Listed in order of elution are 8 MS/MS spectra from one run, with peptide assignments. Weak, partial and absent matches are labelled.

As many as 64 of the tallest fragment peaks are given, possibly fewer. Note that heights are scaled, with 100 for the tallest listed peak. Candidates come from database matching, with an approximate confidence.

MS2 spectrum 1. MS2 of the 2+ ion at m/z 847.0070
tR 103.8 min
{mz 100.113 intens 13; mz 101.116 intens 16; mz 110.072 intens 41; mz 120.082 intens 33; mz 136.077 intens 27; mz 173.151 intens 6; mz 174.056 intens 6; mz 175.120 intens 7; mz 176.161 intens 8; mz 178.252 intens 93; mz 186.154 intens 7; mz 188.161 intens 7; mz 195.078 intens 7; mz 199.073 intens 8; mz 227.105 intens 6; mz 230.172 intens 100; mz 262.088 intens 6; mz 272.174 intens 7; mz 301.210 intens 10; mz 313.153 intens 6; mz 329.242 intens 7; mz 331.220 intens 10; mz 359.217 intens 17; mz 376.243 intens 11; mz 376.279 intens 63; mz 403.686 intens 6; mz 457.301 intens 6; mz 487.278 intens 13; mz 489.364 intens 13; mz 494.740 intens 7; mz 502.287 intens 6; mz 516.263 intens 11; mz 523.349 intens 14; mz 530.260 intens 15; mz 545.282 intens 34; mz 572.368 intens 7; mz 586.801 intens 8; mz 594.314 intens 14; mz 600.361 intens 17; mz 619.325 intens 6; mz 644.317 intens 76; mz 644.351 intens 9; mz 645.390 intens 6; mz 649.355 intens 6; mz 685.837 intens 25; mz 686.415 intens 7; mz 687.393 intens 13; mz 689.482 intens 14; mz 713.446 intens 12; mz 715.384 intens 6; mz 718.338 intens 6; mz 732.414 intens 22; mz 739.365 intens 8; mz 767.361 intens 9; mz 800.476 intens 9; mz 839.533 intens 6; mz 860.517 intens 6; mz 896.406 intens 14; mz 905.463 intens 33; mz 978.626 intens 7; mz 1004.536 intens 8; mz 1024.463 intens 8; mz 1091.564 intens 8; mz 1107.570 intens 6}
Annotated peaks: 376.279 is y1 +K[TMT6plex], 489.364 is y2 +I, 689.482 is y4 +SI, 978.626 is y6 +W[Trp->Kynurenin]V, 301.210 is b1 +[TMT6plex]-A, 545.282 is b3 +ED, 644.351 is b4 +V, 715.384 is b5 +A, 905.463 is b6 +W[Trp->Kynurenin], 1004.536 is b7 +V, 1091.564 is b8 +S, 687.393 is a5, 230.172 is cleaved tag
Proposed peptide: [TMT6plex]-AEDVAW[Trp->Kynurenin]VSIIK[TMT6plex]
Estimated confidence: 90%
Other candidates: none
Precursor mass error: +7.7 ppm
Intensity explained: 31%
Backbone bonds with an ion: 9 of 10
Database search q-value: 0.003
Source protein: Cobalt-precorrin-5B C(1)-methyltransferase (cbiD, B8G233)

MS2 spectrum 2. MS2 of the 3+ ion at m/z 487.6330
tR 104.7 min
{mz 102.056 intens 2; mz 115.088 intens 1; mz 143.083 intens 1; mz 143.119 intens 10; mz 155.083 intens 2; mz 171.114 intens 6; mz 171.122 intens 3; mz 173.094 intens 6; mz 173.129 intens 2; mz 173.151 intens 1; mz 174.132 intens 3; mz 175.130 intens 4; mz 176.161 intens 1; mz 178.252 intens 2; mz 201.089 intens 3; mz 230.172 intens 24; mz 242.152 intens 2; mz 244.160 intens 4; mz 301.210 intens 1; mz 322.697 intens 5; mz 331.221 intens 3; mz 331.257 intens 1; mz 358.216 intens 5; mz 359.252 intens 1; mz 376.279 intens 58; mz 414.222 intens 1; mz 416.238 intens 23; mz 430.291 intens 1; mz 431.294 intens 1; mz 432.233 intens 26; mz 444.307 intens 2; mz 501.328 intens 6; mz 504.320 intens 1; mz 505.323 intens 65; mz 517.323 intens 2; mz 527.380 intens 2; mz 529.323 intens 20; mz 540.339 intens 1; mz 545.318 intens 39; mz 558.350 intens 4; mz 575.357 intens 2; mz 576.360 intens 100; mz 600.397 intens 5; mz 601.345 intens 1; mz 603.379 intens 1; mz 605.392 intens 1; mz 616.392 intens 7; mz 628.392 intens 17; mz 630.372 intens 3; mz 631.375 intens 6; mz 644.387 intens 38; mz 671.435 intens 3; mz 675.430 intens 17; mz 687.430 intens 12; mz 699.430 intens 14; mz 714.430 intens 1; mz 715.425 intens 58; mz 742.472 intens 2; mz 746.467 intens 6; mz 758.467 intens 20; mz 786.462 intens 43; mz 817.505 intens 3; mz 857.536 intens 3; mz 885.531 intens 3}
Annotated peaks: 376.279 is y1 +K[TMT6plex], 505.323 is y2 +E, 576.360 is y3 +A, 675.430 is y4 +V, 746.467 is y5 +A, 301.210 is b1 +[TMT6plex]-A, 416.238 is b2 +D, 529.323 is b3 +L, 715.425 is b5 +SV, 786.462 is b6 +A, 885.531 is b7 +V, 359.252 is y1-NH3, 244.160 is y2-H2O^2+, 558.350 is y3-H2O, 501.328 is a3, 687.430 is a5, 758.467 is a6, 857.536 is a7, 143.119 is internal VA-CO, 171.114 is internal VA, 173.094 is internal AE-CO, 201.089 is internal AE, 242.152 is internal AVA, 102.056 is immonium E, 230.172 is cleaved tag
Proposed peptide: [TMT6plex]-ADLSVAVAEK[TMT6plex]
Estimated confidence: 98%
Other candidates: none
Precursor mass error: +8.2 ppm
Intensity explained: 70%
Backbone bonds with an ion: 8 of 9
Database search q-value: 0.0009
Source protein: ATP synthase subunit b (atpF, Q24MN7)

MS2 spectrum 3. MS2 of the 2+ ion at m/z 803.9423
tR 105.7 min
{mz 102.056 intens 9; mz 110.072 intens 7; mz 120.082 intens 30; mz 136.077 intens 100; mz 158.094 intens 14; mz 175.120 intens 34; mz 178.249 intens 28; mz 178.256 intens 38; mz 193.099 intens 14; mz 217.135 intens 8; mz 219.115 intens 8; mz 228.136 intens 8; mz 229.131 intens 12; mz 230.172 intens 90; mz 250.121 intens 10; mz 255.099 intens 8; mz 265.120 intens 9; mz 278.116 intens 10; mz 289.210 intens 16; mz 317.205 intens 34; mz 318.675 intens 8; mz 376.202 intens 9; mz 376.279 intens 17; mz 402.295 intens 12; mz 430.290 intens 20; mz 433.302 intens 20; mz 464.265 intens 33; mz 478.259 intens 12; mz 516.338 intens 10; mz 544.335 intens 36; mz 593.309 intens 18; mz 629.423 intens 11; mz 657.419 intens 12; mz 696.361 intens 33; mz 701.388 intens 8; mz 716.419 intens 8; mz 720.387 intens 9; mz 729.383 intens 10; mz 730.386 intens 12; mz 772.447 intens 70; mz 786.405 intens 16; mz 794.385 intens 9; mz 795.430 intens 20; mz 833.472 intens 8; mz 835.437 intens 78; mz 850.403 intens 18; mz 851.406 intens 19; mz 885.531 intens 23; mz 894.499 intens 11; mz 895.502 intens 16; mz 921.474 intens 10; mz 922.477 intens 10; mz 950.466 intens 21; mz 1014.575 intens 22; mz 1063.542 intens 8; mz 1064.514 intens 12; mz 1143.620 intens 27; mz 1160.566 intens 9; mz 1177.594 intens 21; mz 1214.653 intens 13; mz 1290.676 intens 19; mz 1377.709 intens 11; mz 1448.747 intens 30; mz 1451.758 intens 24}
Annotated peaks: 175.120 is y1 +R, 772.447 is y7, 885.531 is y8 +L, 1214.653 is y11 +P[Oxidation]TD, 835.437 is b5, 158.094 is y1-NH3, 229.131 is y2-NH3, 795.430 is parent-NH3^2+, 102.056 is immonium E, 136.077 is immonium Y, 230.172 is cleaved tag
Proposed peptide: [TMT6plex]-YP[Oxidation]TDLGLLNEAR
Estimated confidence: 40%
Other candidates: none

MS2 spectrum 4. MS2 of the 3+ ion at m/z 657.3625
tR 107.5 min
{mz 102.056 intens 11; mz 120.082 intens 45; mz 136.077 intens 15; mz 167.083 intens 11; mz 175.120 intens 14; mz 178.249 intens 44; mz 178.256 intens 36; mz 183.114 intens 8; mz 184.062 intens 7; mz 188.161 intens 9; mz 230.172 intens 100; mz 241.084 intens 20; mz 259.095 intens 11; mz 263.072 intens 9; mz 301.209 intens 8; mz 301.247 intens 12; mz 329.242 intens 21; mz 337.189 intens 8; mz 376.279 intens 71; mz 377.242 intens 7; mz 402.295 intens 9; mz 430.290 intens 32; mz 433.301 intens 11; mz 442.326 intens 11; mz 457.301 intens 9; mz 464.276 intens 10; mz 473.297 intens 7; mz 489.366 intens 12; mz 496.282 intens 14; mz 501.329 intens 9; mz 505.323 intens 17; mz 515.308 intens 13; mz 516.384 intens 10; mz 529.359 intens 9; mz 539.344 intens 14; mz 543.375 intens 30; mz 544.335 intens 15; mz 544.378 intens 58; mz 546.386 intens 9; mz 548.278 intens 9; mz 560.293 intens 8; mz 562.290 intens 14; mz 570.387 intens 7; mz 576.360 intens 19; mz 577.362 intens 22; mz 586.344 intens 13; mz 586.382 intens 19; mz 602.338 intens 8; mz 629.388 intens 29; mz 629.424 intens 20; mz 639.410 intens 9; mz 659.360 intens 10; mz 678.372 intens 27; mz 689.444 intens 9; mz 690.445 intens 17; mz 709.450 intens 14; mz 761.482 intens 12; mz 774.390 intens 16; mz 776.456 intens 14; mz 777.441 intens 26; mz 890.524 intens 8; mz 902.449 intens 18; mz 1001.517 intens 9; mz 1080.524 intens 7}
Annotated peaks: 376.279 is y1 +K[TMT6plex], 505.323 is y2 +E, 576.360 is y3 +A, 689.444 is y4 +L, 377.242 is b1 +[TMT6plex]-F, 678.372 is b4 +ATE, 777.441 is b5 +V, 890.524 is b6 +L, 102.056 is immonium E, 120.082 is immonium F, 230.172 is cleaved tag
Proposed peptide: [TMT6plex]-FATEVLM[Oxidation]DELAEK[TMT6plex]
Estimated confidence: 99%
Other candidates: none
Precursor mass error: +8.8 ppm
Intensity explained: 30%
Backbone bonds with an ion: 8 of 12
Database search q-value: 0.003
Source protein: Aldehyde oxidase and xanthine dehydrogenase molybdopterin binding (Dhaf_3146, B8G1B6)

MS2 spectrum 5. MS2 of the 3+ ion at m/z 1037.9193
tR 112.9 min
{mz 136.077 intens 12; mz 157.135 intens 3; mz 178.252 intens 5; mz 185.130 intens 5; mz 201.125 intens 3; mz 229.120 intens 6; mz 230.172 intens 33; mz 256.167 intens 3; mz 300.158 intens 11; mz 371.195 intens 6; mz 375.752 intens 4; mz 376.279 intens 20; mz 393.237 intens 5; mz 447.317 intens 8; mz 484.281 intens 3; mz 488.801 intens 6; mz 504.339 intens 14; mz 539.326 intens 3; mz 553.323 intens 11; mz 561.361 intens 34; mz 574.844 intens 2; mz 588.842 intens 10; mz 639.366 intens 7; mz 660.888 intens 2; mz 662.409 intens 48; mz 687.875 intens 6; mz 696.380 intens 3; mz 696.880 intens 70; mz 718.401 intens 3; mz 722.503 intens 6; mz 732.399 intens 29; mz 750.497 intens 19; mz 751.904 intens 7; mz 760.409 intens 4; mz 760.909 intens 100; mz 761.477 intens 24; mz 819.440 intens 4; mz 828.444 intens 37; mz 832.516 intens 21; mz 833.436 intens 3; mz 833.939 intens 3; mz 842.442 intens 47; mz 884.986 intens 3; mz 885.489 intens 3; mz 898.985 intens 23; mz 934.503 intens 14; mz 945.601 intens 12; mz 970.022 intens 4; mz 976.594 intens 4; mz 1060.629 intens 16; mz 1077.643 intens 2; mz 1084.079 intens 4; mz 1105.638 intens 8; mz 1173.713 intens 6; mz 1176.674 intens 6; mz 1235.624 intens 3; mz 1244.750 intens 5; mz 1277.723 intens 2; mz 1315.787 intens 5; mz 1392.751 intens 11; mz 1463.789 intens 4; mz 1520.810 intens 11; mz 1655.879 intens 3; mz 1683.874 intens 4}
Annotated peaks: 376.279 is y1 +K[TMT6plex], 447.317 is y2 +A, 504.339 is y3 +G, 561.361 is y4 +G, 662.409 is y5 +T, 761.477 is y6 +V, 832.516 is y7 +A, 945.601 is y8 +L, 1060.629 is y9 +D, 1173.713 is y10 +I, 1244.750 is y11 +A, 1315.787 is y12 +A, 393.237 is b1 +[TMT6plex]-Y, 750.497 is b2 +K[TMT6plex], 375.752 is b2^2+, 976.594 is b4 +PE, 488.801 is b4^2+, 1105.638 is b5 +E, 553.323 is b5^2+, 1176.674 is b6 +A, 588.842 is b6^2+, 1277.723 is b7 +T, 639.366 is b7^2+, 1392.751 is b8 +D, 696.880 is b8^2+, 1463.789 is b9 +A, 732.399 is b9^2+, 1520.810 is b10 +G, 760.909 is b10^2+, 1683.874 is b11 +Y, 842.442 is b11^2+, 898.985 is b12^2+ +L, 934.503 is b13^2+ +A, 970.022 is b14^2+ +A, 1084.079 is b16^2+ +ID, 687.875 is b8-H2O^2+, 751.904 is b10-H2O^2+, 833.436 is b11-H2O^2+, 722.503 is a2, 1077.643 is a5, 1655.879 is a11, 157.135 is internal LA-CO, 185.130 is internal LA, 201.125 is internal VT, 229.120 is internal ID, 256.167 is internal LAA, 300.158 is internal AID, 371.195 is internal AAID, 136.077 is immonium Y, 230.172 is cleaved tag, 833.939 is b11-H2O^2+ iso1
Proposed peptide: [TMT6plex]-YK[TMT6plex]PEEATDAGYLAAIDLAVTGGAK[TMT6plex]
Estimated confidence: 99%
Other candidates: none
Precursor mass error: +8.1 ppm
Intensity explained: 91%
Backbone bonds with an ion: 22 of 23
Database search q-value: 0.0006
Source protein: Basic membrane lipoprotein (Dhaf_2259, B8FSS9)

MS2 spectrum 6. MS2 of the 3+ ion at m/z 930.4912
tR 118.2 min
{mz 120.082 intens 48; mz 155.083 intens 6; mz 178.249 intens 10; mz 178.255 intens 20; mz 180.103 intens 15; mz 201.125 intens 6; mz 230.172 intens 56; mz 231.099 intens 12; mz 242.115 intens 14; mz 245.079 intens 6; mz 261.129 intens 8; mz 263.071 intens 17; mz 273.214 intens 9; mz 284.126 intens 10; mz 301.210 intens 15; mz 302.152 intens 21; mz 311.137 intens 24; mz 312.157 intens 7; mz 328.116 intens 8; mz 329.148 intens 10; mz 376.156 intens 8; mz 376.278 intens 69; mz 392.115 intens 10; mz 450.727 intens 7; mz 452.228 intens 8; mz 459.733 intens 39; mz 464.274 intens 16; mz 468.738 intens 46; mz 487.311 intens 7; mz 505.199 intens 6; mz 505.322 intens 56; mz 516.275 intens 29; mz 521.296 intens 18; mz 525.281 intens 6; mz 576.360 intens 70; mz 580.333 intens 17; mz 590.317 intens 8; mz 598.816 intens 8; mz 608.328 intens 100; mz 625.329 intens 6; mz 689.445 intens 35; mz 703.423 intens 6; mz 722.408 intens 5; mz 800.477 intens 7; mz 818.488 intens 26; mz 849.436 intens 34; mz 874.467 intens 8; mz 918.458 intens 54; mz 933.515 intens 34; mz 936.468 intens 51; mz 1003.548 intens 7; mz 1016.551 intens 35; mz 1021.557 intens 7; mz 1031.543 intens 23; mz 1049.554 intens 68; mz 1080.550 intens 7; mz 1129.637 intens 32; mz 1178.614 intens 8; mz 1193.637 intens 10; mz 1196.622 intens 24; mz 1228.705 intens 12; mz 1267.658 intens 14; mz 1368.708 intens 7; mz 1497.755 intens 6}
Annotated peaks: 376.278 is y1 +K[TMT6plex], 505.322 is y2 +E, 576.360 is y3 +A, 689.445 is y4 +L, 818.488 is y5 +E, 933.515 is y6 +D, 1080.550 is y7 +M[Oxidation], 1193.637 is y8 +L, 301.210 is b1 +[TMT6plex]-A, 464.274 is b2 +Y, 521.296 is b3 +G, 608.328 is b4 +S, 849.436 is b6 +P[Oxidation]Q, 936.468 is b7 +S, 1049.554 is b8 +L, 1196.622 is b9 +F, 1267.658 is b10 +A, 1368.708 is b11 +T, 1497.755 is b12 +E, 487.311 is y2-H2O, 800.477 is y5-H2O, 1016.551 is y7-CH4SO, 1129.637 is y8-CH4SO, 1228.705 is y9-CH4SO, 590.317 is b4-H2O, 918.458 is b7-H2O, 1031.543 is b8-H2O, 1178.614 is b9-H2O, 273.214 is a1, 580.333 is a4, 1021.557 is a8, 201.125 is internal SL, 231.099 is internal TE, 242.115 is internal P[Oxidation]Q, 245.079 is internal DE, 261.129 is internal LM[Oxidation], 263.071 is internal M[Oxidation]D, 311.137 is internal SP[Oxidation]Q-H2O, 329.148 is internal SP[Oxidation]Q, 376.156 is internal LM[Oxidation]D, 392.115 is internal M[Oxidation]DE, 505.199 is internal LM[Oxidation]DE, 120.082 is immonium F, 230.172 is cleaved tag
Proposed peptide: [TMT6plex]-AYGSP[Oxidation]QSLFATEVLM[Oxidation]DELAEK[TMT6plex]
Estimated confidence: 75%
Other candidates: none

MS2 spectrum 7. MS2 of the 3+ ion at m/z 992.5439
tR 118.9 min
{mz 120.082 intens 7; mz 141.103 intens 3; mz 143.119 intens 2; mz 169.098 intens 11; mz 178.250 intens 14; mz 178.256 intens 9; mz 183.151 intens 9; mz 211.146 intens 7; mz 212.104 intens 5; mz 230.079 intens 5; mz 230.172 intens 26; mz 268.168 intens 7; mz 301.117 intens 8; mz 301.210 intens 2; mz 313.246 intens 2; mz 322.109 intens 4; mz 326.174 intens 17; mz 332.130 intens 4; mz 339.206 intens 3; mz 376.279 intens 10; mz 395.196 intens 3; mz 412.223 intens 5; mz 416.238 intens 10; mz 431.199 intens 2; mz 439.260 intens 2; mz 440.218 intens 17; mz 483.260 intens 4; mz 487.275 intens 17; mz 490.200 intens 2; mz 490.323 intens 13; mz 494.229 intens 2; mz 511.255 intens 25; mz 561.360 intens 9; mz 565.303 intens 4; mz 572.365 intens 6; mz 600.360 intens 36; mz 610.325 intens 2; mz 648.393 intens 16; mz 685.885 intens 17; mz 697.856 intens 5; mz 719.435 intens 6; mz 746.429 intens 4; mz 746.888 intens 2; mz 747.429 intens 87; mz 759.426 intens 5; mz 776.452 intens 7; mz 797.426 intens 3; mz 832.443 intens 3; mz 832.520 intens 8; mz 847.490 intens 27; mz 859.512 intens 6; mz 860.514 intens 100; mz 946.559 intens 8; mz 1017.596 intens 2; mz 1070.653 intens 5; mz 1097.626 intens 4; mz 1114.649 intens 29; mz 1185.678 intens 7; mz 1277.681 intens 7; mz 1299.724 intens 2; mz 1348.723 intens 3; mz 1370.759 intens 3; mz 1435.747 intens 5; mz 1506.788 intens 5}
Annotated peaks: 376.279 is y1 +K[TMT6plex], 490.323 is y2 +N, 561.360 is y3 +A, 648.393 is y4 +S, 776.452 is y5 +Q, 847.490 is y6 +A, 946.559 is y7 +V, 1017.596 is y8 +A, 1114.649 is y9 +P, 1277.681 is y10 +M[Dioxidation], 1348.723 is y11 +A, 1435.747 is y12 +S, 1506.788 is y13 +A, 301.210 is b1 +[TMT6plex]-A, 416.238 is b2 +D, 487.275 is b3 +A, 600.360 is b4 +I, 747.429 is b5 +F, 860.514 is b6 +I, 1070.653 is b8 +PI, 1185.678 is b9 +D, 1299.724 is b10 +N, 1370.759 is b11 +A, 759.426 is y5-NH3, 1097.626 is y9-NH3, 572.365 is a4, 719.435 is a5, 832.520 is a6, 141.103 is internal PA-CO, 169.098 is internal PA, 183.151 is internal IP-CO, 211.146 is internal IP, 230.079 is internal DN, 268.168 is internal PAV, 301.117 is internal DNA, 322.109 is internal SAM[Dioxidation], 326.174 is internal PID, 332.130 is internal AM[Dioxidation]P, 339.206 is internal PAVA, 431.199 is internal M[Dioxidation]PAV, 439.260 is internal IPID, 440.218 is internal PIDN, 511.255 is internal PIDNA, 610.325 is internal PIDNAV, 120.082 is immonium F, 230.172 is cleaved tag
Proposed peptide: [TMT6plex]-ADAIFIPIDNAVASAM[Dioxidation]PAVAQSANK[TMT6plex]
Estimated confidence: 90%
Other candidates: none
Precursor mass error: +8.7 ppm
Intensity explained: 87%
Backbone bonds with an ion: 23 of 24
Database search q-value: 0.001
Source protein: ABC transporter substrate-binding protein (Dhaf_4553, B8FWQ6)

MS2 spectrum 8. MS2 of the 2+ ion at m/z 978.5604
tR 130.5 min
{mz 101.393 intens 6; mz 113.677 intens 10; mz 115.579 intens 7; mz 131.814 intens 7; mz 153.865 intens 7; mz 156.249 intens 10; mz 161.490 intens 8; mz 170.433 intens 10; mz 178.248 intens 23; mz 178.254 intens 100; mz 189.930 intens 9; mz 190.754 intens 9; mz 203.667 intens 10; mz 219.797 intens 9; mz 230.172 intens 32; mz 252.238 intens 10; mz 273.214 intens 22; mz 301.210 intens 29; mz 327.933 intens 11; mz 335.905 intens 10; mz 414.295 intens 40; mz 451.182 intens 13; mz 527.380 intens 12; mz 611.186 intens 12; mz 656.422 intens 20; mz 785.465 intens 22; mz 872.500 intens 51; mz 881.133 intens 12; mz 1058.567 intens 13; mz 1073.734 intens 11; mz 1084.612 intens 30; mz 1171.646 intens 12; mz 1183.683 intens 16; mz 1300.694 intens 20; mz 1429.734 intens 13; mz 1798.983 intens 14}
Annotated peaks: 872.500 is y10, 1058.567 is y12 +AD, 1171.646 is y13 +L, 1300.694 is y14 +E, 1429.734 is y15 +E, 301.210 is b1 +[TMT6plex]-A, 414.295 is b2 +L, 527.380 is b3 +L, 656.422 is b4 +E, 785.465 is b5 +E, 1084.612 is b8 +LAD, 1183.683 is b9 +V, 273.214 is a1, 230.172 is cleaved tag
Proposed peptide: [TMT6plex]-ALLEELADVVGGAVGASR
Estimated confidence: 90%
Other candidates: none
Precursor mass error: +8.8 ppm
Intensity explained: 51%
Backbone bonds with an ion: 8 of 17
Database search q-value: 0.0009
Source protein: Electron transfer flavoprotein alpha/beta-subunit (Dhaf_2861, B8FXG5)

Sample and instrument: Sample source (organism): Desulfitobacterium hafniense DCB-2. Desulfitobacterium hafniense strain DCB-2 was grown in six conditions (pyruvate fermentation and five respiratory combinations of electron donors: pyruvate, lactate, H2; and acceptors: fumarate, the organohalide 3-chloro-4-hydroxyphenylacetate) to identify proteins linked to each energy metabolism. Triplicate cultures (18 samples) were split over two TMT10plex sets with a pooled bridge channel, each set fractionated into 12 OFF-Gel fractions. Experimental condition: strain: DCB-2; material: cells; extract: OFF-Gel peptide fraction; fraction: 01. Digested with trypsin. Data were collected with HCD fragmentation on Orbitrap Fusion Lumos.